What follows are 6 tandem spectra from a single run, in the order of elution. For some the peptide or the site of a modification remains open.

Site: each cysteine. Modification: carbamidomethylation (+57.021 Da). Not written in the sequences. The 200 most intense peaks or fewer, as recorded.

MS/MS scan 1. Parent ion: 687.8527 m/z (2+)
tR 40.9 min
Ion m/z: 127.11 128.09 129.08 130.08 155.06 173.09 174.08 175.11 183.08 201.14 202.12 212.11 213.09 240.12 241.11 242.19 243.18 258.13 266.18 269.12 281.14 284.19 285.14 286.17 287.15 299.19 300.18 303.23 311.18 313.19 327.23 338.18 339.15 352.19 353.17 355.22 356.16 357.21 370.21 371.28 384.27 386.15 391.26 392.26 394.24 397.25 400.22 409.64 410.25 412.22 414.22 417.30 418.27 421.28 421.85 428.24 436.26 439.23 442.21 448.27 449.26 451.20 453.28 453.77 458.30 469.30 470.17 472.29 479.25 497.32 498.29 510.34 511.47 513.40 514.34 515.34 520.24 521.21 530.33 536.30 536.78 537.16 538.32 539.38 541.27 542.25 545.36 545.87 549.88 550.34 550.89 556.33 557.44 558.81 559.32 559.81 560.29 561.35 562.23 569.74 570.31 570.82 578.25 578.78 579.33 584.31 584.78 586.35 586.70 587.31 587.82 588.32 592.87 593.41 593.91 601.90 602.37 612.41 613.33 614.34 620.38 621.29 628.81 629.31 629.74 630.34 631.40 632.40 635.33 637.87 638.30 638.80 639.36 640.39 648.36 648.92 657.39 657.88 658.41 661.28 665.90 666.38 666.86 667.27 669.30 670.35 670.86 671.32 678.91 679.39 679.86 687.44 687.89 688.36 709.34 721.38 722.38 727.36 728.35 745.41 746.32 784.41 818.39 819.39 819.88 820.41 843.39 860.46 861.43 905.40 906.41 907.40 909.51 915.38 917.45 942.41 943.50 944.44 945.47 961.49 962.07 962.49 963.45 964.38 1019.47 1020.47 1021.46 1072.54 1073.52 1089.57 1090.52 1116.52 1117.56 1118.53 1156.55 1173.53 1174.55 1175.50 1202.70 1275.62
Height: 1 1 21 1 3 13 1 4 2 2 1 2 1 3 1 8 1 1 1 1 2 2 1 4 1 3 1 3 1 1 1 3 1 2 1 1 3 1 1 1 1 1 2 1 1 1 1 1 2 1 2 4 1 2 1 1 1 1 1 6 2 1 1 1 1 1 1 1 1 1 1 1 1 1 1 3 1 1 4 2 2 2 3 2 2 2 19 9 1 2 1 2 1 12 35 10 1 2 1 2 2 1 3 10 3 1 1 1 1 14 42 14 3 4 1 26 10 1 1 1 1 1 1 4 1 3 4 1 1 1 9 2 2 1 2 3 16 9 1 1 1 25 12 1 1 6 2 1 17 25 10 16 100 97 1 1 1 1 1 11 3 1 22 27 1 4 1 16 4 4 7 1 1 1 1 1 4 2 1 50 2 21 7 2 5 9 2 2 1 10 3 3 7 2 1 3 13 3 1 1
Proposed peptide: (carb)-ELKTDNTLNQR - 0.70
Peak assignments: y1 +R = 175.11; y2 +Q = 303.23; y3 +N = 417.30; y4 +L = 530.33; y5 +T = 631.40; y6 +N = 745.41; y7 +D = 860.46; y8 +T = 961.49; y9 +K = 1089.57; y9^2+ = 545.36; y10 +L = 1202.70; y10^2+ = 601.90; b1 +(carb)-E = 173.09; b3 +LK = 414.22; b4 +T = 515.34; y8-18 = 943.50; b3-17 = 397.25; a2 = 258.13; precursor-18^2+ = 678.91; y3 M+1 = 418.27; y5 M+1 = 632.40; y6 M+1 = 746.32; y7 M+1 = 861.43; y9 M+1 = 1090.52

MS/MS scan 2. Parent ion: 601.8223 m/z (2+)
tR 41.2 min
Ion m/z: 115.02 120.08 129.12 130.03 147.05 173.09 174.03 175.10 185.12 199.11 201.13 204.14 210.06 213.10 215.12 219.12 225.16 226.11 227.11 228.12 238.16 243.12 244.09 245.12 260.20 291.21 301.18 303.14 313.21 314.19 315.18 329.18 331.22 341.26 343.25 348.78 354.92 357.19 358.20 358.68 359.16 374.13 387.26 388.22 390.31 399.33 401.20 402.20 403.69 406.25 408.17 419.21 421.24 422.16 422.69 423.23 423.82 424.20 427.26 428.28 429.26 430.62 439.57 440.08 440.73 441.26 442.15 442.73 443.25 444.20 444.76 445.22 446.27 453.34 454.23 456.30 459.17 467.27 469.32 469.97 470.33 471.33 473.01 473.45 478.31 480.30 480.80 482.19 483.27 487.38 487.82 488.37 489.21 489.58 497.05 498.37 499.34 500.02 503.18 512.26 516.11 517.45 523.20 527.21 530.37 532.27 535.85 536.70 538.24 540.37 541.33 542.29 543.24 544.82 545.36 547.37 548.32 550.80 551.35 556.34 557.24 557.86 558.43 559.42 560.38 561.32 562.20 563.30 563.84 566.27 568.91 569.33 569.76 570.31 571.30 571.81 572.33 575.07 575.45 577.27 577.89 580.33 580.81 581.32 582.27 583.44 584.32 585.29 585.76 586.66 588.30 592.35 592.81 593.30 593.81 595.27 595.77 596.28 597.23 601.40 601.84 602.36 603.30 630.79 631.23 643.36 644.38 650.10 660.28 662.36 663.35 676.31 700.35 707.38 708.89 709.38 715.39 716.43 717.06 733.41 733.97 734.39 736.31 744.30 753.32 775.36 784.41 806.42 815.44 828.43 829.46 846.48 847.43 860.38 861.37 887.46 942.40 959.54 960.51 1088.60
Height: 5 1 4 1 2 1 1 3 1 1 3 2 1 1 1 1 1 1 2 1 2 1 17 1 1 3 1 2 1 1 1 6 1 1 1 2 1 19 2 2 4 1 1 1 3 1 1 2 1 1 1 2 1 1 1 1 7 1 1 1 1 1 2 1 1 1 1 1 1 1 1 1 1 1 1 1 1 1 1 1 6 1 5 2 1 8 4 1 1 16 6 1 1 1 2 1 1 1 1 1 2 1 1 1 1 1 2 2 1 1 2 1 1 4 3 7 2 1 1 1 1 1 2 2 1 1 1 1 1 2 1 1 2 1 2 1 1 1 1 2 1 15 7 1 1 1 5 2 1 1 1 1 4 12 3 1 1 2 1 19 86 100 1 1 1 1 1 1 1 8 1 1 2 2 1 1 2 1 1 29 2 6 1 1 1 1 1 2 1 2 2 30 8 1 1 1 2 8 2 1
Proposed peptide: (carb)-AEIIADKQSGK - 0.90
Modified residues: carbamylation on the N-terminus | Calculated monoisotopic mass: 1201.6303 Da | Bond coverage: 10 of 10 | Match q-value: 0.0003 | Organism: Homo sapiens
Peak assignments: y1 +K = 147.05; y2 +G = 204.14; y3 +S = 291.21; y4 +Q = 419.21; y5 +K = 547.37; y6 +D = 662.36; y7 +A = 733.41; y8 +I = 846.48; y8^2+ = 423.82; y9 +I = 959.54; y9^2+ = 480.30; y10 +E = 1088.60; y10^2+ = 544.82; b1 +(carb)-A = 115.02; b2 +E = 244.09; b3 +I = 357.19; b4 +I = 470.33; b5 +A = 541.33; b7 +DK = 784.41; y1-18 = 129.12; y6-18 = 644.38; y7-18 = 715.39; y8-18 = 828.43; b2-18 = 226.11; a3 = 329.18; precursor-18^2+ = 593.30; b3 M+1 = 358.20; b4 M+1 = 471.33; y5 M+1 = 548.32; y6 M+1 = 663.35; y8 M+1 = 847.43; y9 M+1 = 960.51

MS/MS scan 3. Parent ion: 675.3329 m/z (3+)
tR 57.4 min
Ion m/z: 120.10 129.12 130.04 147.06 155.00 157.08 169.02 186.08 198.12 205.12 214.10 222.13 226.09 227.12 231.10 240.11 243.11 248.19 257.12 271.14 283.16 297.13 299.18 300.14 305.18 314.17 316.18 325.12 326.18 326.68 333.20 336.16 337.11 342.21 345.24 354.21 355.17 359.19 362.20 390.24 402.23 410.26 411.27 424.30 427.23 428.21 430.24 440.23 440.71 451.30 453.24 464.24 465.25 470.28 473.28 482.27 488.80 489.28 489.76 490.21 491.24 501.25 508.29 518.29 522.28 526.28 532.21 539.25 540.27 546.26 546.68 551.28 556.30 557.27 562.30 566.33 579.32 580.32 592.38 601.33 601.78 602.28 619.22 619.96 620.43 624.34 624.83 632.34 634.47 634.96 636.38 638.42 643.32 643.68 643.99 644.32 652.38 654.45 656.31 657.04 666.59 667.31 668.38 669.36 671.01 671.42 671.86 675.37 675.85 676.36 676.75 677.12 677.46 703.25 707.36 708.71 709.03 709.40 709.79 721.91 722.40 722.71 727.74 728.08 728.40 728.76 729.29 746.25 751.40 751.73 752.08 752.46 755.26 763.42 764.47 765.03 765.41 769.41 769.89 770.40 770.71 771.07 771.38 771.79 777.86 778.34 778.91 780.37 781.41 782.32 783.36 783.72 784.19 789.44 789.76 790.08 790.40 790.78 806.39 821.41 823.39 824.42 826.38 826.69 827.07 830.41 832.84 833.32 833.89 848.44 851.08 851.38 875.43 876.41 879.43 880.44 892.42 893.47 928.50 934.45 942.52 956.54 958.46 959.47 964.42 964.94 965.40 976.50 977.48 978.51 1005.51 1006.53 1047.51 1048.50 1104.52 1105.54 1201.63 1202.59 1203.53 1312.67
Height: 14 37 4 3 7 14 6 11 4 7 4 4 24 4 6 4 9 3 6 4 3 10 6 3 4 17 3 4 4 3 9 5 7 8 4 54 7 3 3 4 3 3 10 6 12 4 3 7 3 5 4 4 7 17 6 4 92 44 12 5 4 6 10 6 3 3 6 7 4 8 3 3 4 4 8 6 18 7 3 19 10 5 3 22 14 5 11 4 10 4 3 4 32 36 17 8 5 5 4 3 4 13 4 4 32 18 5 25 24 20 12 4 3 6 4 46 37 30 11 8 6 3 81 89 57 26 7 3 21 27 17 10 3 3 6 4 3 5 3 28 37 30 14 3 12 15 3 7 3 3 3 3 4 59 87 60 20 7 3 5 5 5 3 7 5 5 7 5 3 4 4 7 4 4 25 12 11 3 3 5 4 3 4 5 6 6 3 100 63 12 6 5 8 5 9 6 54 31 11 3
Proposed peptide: (carb)-IGQQPQQPGAPPQQDYTK - 0.85
Modified residues: carbamylation on the N-terminus | Calculated monoisotopic mass: 2022.9759 Da | Bond coverage: 14 of 17 | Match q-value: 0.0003 | Organism: Homo sapiens
Peak assignments: y1 +K = 147.06; y2 +T = 248.19; y3 +Y = 411.27; y4 +D = 526.28; y6 +QQ = 782.32; y7 +P = 879.43; y8 +P = 976.50; y9 +A = 1047.51; y10 +G = 1104.52; y11 +P = 1201.63; y11^2+ = 601.33; y14^2+ +PQQ = 778.34; b1 +(carb)-I = 157.08; b2 +G = 214.10; b3 +Q = 342.21; b4 +Q = 470.28; b7 +PQQ = 823.39; b9^2+ +PG = 489.28; y4-18 = 508.29; a2 = 186.08; a3 = 314.17; a1 or y1-18 = 129.12; y7 M+1 = 880.44; y10 M+1 = 1105.54; y11 M+1 = 1202.59

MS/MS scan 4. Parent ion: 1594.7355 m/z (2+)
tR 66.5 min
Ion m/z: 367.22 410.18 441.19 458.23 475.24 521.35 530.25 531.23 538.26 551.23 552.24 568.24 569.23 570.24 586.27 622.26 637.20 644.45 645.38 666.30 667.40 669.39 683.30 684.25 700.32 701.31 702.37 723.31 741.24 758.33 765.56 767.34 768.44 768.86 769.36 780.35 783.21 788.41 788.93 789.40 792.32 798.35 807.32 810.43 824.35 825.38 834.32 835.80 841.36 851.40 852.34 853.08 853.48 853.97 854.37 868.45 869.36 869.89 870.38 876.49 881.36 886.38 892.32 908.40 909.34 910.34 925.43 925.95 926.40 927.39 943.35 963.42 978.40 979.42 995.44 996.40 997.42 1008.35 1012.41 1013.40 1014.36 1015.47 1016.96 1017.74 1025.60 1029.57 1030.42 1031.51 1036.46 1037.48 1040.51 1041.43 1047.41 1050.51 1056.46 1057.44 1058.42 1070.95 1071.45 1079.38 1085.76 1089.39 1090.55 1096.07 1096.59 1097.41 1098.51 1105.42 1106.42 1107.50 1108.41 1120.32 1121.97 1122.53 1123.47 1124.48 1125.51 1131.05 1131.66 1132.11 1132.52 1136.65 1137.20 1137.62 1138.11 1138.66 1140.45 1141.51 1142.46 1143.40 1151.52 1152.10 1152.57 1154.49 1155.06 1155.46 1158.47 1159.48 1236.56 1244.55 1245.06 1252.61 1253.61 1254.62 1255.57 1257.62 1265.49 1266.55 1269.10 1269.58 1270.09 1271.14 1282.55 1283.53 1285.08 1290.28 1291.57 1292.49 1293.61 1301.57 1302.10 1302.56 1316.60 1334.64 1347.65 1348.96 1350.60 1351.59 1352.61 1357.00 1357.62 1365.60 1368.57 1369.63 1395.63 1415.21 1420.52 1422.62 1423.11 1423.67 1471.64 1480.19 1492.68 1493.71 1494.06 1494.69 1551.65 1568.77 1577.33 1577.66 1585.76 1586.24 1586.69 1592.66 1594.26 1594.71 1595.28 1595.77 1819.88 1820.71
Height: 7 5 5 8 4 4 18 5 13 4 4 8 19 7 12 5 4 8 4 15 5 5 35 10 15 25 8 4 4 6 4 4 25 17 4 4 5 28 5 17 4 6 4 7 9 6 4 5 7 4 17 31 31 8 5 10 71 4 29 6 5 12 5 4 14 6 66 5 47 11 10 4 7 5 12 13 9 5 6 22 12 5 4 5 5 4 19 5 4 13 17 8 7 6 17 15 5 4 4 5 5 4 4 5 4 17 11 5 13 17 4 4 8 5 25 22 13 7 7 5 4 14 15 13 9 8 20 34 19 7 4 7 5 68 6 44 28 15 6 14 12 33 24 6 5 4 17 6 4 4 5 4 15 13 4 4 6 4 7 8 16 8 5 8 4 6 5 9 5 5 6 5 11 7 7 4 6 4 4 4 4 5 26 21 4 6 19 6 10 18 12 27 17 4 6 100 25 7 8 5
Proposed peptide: QTNNQNWGSQPIAQQPLQGGDHSGNYGYK picked at isotope +1 - 0.95
Modified residues: none | Calculated monoisotopic mass: 3186.4504 Da | Bond coverage: 21 of 28 | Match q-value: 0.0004 | Organism: Homo sapiens
Peak assignments: y3 +GYK = 367.22; y4 +Y = 530.25; y5 +N = 644.45; y6 +G = 701.31; y7 +S = 788.41; y8 +H = 925.43; y9 +D = 1040.51; y10 +G = 1097.41; y11 +G = 1154.49; y12 +Q = 1282.55; y13 +L = 1395.63; y14 +P = 1492.68; y17 +AQQ = 1819.88; y21^2+ = 1123.47; y22^2+ +G = 1151.52; y24^2+ +NW = 1301.57; y25^2+ +Q = 1365.60; b4 = 458.23; b5 +Q = 586.27; b6 +N = 700.32; b7 +W = 886.38; b8 +G = 943.35; b9 +S = 1030.42; b10 +Q = 1158.47; b11 +P = 1255.57; b12 +I = 1368.57; y8-17 = 908.40; y12-17 = 1265.49; b4-17 = 441.19; b5-18 = 568.24; b5-17 = 569.23; b7-18 = 868.45; b7-17 = 869.36; b9-18 = 1012.41; b9-17 = 1013.40; b10-18 = 1140.45; b10-17 = 1141.51; b12-18 = 1350.60; b12-17 = 1351.59; y6-18 or b6-17 = 683.30; y23^2+ or b23^2+ = 1244.55; y4 M+1 = 531.23; b5-17 M+1 = 570.24; y5 M+1 = 645.38; y6 M+1 = 702.37; b9-17 M+1 = 1014.36; b9 M+1 = 1031.51; y9 M+1 = 1041.43; y10 M+1 = 1098.51; b10-17 M+1 = 1142.46; b10 M+1 = 1159.48; y12-17 M+1 = 1266.55; y12 M+1 = 1283.53; b12-17 M+1 = 1352.61; b12 M+1 = 1369.63; y14 M+1 = 1493.71; y17 M+1 = 1820.71

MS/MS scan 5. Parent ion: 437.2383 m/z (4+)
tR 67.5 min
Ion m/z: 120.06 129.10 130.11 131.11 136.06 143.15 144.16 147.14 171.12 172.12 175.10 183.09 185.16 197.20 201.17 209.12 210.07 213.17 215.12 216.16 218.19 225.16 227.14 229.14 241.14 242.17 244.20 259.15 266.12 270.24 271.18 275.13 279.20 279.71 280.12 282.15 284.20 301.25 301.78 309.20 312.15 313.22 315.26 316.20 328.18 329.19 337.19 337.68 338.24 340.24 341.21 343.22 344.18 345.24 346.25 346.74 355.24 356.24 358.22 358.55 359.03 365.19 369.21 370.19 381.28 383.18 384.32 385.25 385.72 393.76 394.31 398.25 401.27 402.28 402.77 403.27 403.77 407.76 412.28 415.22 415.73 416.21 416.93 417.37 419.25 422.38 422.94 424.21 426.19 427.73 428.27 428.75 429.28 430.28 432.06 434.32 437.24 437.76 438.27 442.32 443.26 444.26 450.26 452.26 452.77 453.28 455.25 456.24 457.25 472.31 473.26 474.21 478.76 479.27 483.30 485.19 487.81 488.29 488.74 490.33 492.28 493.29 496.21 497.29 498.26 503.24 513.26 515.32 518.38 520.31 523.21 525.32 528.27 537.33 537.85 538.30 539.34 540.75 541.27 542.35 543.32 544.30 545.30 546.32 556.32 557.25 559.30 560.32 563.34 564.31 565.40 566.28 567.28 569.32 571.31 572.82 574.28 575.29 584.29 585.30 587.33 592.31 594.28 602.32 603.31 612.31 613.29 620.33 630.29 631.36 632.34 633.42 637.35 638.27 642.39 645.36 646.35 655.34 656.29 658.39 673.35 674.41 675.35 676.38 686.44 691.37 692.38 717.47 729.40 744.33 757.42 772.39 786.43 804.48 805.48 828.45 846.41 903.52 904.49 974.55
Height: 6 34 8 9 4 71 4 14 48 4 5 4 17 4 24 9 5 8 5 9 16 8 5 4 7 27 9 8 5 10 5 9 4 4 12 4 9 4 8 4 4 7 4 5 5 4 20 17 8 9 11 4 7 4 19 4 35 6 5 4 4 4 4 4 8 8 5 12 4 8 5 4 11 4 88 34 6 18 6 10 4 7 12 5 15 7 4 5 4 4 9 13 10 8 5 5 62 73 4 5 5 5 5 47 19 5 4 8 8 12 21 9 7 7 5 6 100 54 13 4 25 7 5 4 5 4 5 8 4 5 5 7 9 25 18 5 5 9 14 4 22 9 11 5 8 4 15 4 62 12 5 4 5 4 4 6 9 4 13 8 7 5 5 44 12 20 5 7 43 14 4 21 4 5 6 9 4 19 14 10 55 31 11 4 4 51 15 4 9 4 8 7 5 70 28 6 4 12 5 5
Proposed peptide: (carb)-SKVDEAVAVLQAHHAK - 0.80 / SK(carb)VDEAVAVLQAHHAK - 0.05
Organism: Homo sapiens
Peak assignments, assuming the first: y1 +K = 147.14; y2 +A = 218.19; y3 +H = 355.24; y4 +H = 492.28; y5 +A = 563.34; y6 +Q = 691.37; y7 +L = 804.48; y7^2+ = 402.77; y8 +V = 903.52; y8^2+ = 452.26; y9 +A = 974.55; y9^2+ = 487.81; y10^2+ +V = 537.33; b1 +(carb)-S = 131.11; b2 +K = 259.15; b3 +V = 358.22; b4 +D = 473.26; b5 +E = 602.32; b6 +A = 673.35; b7 +V = 772.39; y1-18 = 129.10; y2-17 = 201.17; y5-18 = 545.30; b2-17 = 242.17; b3-18 = 340.24; b3-17 = 341.21; b4-17 = 456.24; b5-18 = 584.29; b6-18 = 655.34; a5 = 574.28; a6 = 645.36; y3-18 or b6^2+ = 337.19; y3 M+1 = 356.24; y4 M+1 = 493.29; y5 M+1 = 564.31; b5 M+1 = 603.31; b6 M+1 = 674.41; y6 M+1 = 692.38; y7 M+1 = 805.48; y8 M+1 = 904.49

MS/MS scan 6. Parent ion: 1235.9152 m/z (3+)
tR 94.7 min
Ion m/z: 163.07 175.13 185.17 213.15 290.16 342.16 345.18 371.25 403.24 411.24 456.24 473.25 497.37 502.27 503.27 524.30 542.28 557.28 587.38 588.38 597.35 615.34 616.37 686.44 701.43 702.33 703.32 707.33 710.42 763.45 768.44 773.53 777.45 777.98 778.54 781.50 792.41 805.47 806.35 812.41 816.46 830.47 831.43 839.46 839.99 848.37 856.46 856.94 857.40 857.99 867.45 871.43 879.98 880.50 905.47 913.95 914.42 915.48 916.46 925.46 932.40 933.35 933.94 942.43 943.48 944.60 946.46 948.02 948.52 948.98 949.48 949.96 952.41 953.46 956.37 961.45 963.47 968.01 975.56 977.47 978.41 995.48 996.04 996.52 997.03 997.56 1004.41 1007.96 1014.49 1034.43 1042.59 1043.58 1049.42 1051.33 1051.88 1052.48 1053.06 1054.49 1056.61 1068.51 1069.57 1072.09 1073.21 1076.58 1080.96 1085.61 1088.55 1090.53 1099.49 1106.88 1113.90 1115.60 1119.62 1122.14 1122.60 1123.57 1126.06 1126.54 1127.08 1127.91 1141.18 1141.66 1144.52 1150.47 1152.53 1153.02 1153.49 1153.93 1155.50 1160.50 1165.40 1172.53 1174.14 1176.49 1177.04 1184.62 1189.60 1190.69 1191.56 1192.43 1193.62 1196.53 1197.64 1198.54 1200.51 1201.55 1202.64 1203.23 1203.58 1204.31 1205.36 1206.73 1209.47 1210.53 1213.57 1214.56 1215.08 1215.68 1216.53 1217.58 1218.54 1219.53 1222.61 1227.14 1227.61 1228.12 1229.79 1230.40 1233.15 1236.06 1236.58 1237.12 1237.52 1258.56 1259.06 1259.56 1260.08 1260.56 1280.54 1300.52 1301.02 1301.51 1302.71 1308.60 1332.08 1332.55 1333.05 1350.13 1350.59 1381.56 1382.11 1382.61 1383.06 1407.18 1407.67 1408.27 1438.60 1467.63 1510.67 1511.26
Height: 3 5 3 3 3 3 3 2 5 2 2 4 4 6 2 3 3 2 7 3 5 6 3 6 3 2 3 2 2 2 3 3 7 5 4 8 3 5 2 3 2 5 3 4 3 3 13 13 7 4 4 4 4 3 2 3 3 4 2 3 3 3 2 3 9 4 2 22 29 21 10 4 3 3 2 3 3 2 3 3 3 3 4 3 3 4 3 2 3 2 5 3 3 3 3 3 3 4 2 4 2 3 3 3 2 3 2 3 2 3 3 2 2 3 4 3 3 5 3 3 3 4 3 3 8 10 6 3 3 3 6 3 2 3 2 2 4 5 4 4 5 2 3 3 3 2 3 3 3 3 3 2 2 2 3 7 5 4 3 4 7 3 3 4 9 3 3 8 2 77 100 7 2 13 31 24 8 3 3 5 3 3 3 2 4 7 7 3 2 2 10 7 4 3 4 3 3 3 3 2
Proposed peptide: VLECLASGIVM(ox)PDGSGIYDPCEKEATDAIGHLDR picked at isotope +1 - 0.99
Modified residues: oxidation on M11 | Calculated monoisotopic mass: 3703.7168 Da | Bond coverage: 22 of 33 | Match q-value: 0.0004 | Organism: Homo sapiens
Peak assignments: y1 +R = 175.13; y2 +D = 290.16; y3 +L = 403.24; y5 +GH = 597.35; y6 +I = 710.42; y7 +A = 781.50; y10 +ATD = 1068.51; y11 +E = 1197.64; y15^2+ = 856.46; y17^2+ +YD = 995.48; y21^2+ = 1153.02; y23^2+ +PD = 1259.06; y24^2+ +M(ox) = 1332.08; y25^2+ +V = 1382.11; b2 +VL = 213.15; b3 +E = 342.16; b4 +C = 502.27; b5 +L = 615.34; b6 +A = 686.44; b8 +SG = 830.47; b9 +I = 943.48; b10 +V = 1042.59; b11 +M(ox) = 1189.60; b21^2+ = 1126.06; b22^2+ +E = 1190.69; y12-17 = 1308.60; a2 = 185.17; b4 M+1 = 503.27; b5 M+1 = 616.37; b8 M+1 = 831.43; b9 M+1 = 944.60; b10 M+1 = 1043.58; y10 M+1 = 1069.57; y11 M+1 = 1198.54

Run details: The sample under study is from Homo sapiens. Enzyme: trypsin. The fragmentation method was HCD, and the measurements were made on Orbitrap Fusion Lumos. Fragment m/z values are accurate only to about 0.5.